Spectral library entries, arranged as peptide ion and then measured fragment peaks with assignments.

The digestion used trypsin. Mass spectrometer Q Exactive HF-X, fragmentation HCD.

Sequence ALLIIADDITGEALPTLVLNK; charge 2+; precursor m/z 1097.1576
129.103;8 <y_1-H2O>,130.088;4 <y_1-NH3>,147.114;9 <y_1>,148.607;3,157.136;4 <a_2>,175.392;4,185.131;25 <b_2>,199.183;7 <int(LL-CO)>,215.141;5 <int(IT)>,217.137;5,
227.178;8 <int(LL)>,245.133;3,253.193;10,261.161;21 <y_2>,286.967;3,298.216;100 <b_3>,298.252;2,300.923;26,300.965;6,302.101;4 <int(ADD)>,
340.264;6 <int(LLI)>,357.254;4,369.255;15,374.245;37 <y_3>,378.202;4,383.309;23 <a_4>,410.918;3,411.305;77 <b_4>,415.187;8 <int(IADD)>,419.172;6,
419.235;8,454.343;5,473.315;22 <y_4>,479.364;4,482.268;4,482.338;19,496.390;7 <a_5>,524.391;23 <b_5>,528.273;9,550.408;6,
567.427;3 <a_6>,586.400;5 <y_5>,595.414;10 <b_6>,596.333;3,599.308;7,639.403;5,641.360;6,710.447;6 <b_7>,712.395;9,713.388;6,
754.442;7,767.476;4 <y_7-NH3>,781.455;4,784.349;5,784.503;89 <y_7>,807.475;7 <b_8-H2O>,825.482;23 <b_8>,841.410;3,868.396;4,882.512;4,
886.433;5,897.593;21 <y_8>,898.584;12,938.564;9 <b_9>,968.629;18 <y_9>,996.590;5 <y_19-NH3++>,999.500;7,1021.593;5 <b_10-H2O>,1022.605;7,1039.614;8 <b_10>,
1112.572;4,1113.586;4,1154.694;37 <y_11>,1183.633;6,1226.653;6,1255.735;45 <y_12>,1296.718;8 <b_13>,1297.694;5,1314.689;4,1344.674;4,
1368.813;7 <y_13>,1448.849;5,1449.822;4,1450.830;5,1483.838;9 <y_14>,1484.828;10,1594.822;4,1598.902;15 <y_15>,1599.885;18,1619.931;7,
1669.927;18 <y_16>,1670.914;28,1782.969;7,1783.987;12
Reliability: 0.99

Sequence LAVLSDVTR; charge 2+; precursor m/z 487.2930
101.073;1,102.056;2,104.054;2,110.073;4,115.088;1,120.083;9,129.104;9,130.067;1,130.088;3,130.099;1,
136.077;8,141.104;1,143.120;10 <int(AV-CO)>,147.115;7,157.098;1,157.136;56 <a_2>,158.094;2 <y_1-NH3>,171.115;5 <int(AV)>,173.131;6 <int(LS-CO)>,175.121;12 <y_1>,
183.115;1 <int(LS-H2O)>,185.131;95 <b_2>,185.167;26 <int(VL-CO)>,187.147;1,197.131;3,199.183;3,200.142;1,201.126;5 <int(LS)>,210.028;2,213.162;12 <int(VL)>,
215.141;2,225.101;3,225.126;2,226.124;1,226.158;1,227.178;1,228.137;2,229.121;3,234.148;2,239.178;14,
244.169;9,249.163;2,253.194;1,259.143;4 <y_2-NH3>,260.199;3,271.181;1,272.165;1,276.170;4 <y_2>,283.149;2,284.201;33 <b_3>,
289.191;2,298.143;1 <int(LSD-H2O)>,298.218;1,300.951;3,302.139;1 <int(SDV)>,316.153;1 <int(LSD)>,341.184;1,345.697;2 <y_6++>,358.212;3 <y_3-NH3>,369.291;2,
374.211;2,375.240;24 <y_3>,386.227;4 <y_7-H2O++>,395.736;2,402.276;1,415.222;2 <int(VLSD)>,427.308;1,467.204;1,469.257;2,473.243;5 <y_4-NH3>,
490.269;14 <y_4>,496.259;1,547.299;1,559.288;1 <y_5-H2O>,560.280;2 <y_5-NH3>,577.301;100 <y_5>,586.327;6,587.333;6,621.379;4,662.341;2,
672.376;4 <y_6-H2O>,673.362;3 <y_6-NH3>,686.395;2,690.387;100 <y_6>,700.360;1,701.359;2,747.418;2,771.404;2,772.392;3,784.448;2,
789.456;72 <y_7>,860.495;29 <y_8>
Reliability: 0.99

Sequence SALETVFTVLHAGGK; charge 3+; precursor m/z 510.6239
101.073;2,102.057;6 <immonium E>,103.278;3,110.073;4 <immonium H>,120.082;39 <immonium F>,129.104;6 <y_1-H2O>,130.088;3 <y_1-NH3>,131.083;100 <y_3++>,136.077;2,140.072;2,
147.115;4 <y_1>,155.120;3,157.135;11 <int(AL-CO)>,159.078;61 <b_2>,166.088;9,173.131;49 <int(TV-CO)>,176.109;2,183.115;3 <int(TV-H2O)>,185.094;3,185.131;6 <int(AL)>,
195.079;2,201.126;23 <int(TV)>,203.104;3,204.136;3 <y_2>,209.107;3 <int(HA)>,213.090;17,215.142;30 <int(LE-CO)>,219.152;9 <int(VF-CO)>,221.131;6 <int(FT-CO)>,227.142;9,
231.097;9,235.133;3 <y_5++>,243.137;37 <int(LE)>,247.147;7 <int(VF)>,249.126;7 <int(FT)>,251.154;2 <int(LH)>,254.153;4 <b_3-H2O>,261.159;11 <y_3>,266.153;3,272.164;19 <b_3>,
277.122;4,284.165;2,285.161;2,291.673;3 <y_6++>,294.149;6,300.948;3,312.159;14,322.191;2 <int(LHA)>,326.175;12 <int(LET-H2O)>,330.179;8,
332.197;20 <y_4>,341.210;3 <y_7++>,344.186;16 <int(LET)>,348.197;7 <int(TVF)>,373.212;2 <a_4>,391.734;7 <y_8++>,397.252;4,398.246;2,401.206;3 <b_4>,425.245;7,
431.234;5,443.259;2,449.245;2 <int(TVFT)>,451.248;4,451.926;5,452.263;5,456.265;6 <y_9-H2O++>,459.230;2,465.270;30 <y_9++>,469.258;33 <y_5>,
484.247;2 <b_5-H2O>,502.259;2 <b_5>,505.801;3 <y_10-H2O++>,514.805;8 <y_10++>,522.309;3,530.306;2,542.264;4,556.324;5 <y_11-H2O++>,560.279;3,564.334;2,
565.329;17 <y_11++>,581.266;2,582.344;37 <y_6>,598.343;2,611.838;5,620.846;11 <y_12-H2O++>,629.851;9 <y_12++>,641.340;2,654.351;2,669.382;6,
677.386;3 <y_13-H2O++>,681.419;27 <y_7>,686.393;5 <y_13++>,764.451;2 <y_8-H2O>,782.461;51 <y_8>,801.446;2,911.520;6 <y_9-H2O>,929.532;65 <y_9>,1028.603;9 <y_10>,1129.652;9 <y_11>
Reliability: 0.99

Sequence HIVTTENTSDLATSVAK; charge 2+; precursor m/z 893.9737
110.073;30 <immonium H>,129.104;6 <y_1-H2O>,130.088;2 <y_1-NH3>,138.068;4,147.115;8 <y_1>,170.750;3,178.056;3,178.136;4,210.028;6,213.162;2 <int(IV)>,
218.152;13 <y_2>,223.158;92 <a_2>,250.097;3,251.123;2,251.153;100 <b_2>,257.143;4,285.138;6,300.951;5,312.053;23,317.223;3 <y_3>,
330.064;27,332.212;31 <b_3-H2O>,350.223;34 <b_3>,394.010;11,404.256;7 <y_4>,433.260;7 <b_4-H2O>,450.003;2,451.274;8 <b_4>,460.013;3,473.974;2,
480.956;4,490.031;4,505.306;8 <y_5>,516.300;3,534.312;4 <b_5-H2O>,540.757;3 <b_10-H2O++>,547.997;2,549.766;3 <b_10++>,552.321;3 <b_5>,554.946;4,
556.038;3,560.922;8,565.008;4,570.001;3,576.344;6 <y_6>,592.024;6,594.813;3,598.830;2,605.871;6,606.289;3,
641.830;6 <b_12++>,642.323;4,644.981;4,645.997;2,662.864;3,662.986;16,663.356;4 <b_6-H2O>,667.977;3,671.985;6,673.084;10,
681.369;6 <b_6>,687.039;8,689.433;9 <y_7>,689.998;15,691.096;3,692.346;3 <b_13++>,705.053;16,717.857;3,726.864;3 <b_14-H2O++>,761.052;4,
771.057;2,778.075;3,784.405;6,785.025;3,789.074;2,803.040;6,821.044;3,859.024;4,876.461;6,877.056;5,
884.968;18 <p-H2O++>,891.492;7 <y_9>,896.455;3 <b_8>,992.534;6 <y_10>,1098.523;8 <b_10>,1106.581;11 <y_11>,1211.612;3 <b_11>,1235.630;11 <y_12>,1282.643;4 <b_12>,1336.673;14 <y_13>,
1383.698;3 <b_13>,1419.703;3 <y_14-H2O>,1437.728;30 <y_14>,1452.702;3 <b_14-H2O>,1501.697;3,1502.702;3,1518.778;3 <y_15-H2O>,1536.795;57 <y_15>,1569.811;2 <b_15>,1649.865;4 <y_16>
Reliability: 0.99